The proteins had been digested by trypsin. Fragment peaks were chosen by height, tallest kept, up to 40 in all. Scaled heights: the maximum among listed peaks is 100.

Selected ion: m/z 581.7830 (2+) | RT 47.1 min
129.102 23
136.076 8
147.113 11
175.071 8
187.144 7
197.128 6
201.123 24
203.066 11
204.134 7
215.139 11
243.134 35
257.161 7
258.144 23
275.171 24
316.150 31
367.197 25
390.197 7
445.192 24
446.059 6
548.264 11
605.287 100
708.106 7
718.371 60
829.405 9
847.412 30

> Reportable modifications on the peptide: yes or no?
Negative.

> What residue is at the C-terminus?
K, that is, lysine.

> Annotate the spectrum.
* 129.102 = y1-H2O
* 147.113 = y1
* 175.071 = a2
* 203.066 = b2
* 215.139 = internal IE-CO
* 243.134 = internal IE
* 257.161 = y2-H2O
* 258.144 = y2-NH3
* 275.171 = y2
* 316.150 = b3
* 390.197 = y3
* 445.192 = b4
* 548.264 = y5
* 605.287 = y6
* 718.371 = y7
* 829.405 = y8-H2O
* 847.412 = y8

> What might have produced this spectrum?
{"SDIEIGGTDQK": "99%"}

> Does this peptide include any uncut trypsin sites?
None were missed.

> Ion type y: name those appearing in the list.
y1, y2, y3, y5, y6, y7 and y8.

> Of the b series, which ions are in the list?
b2, b3 and b4.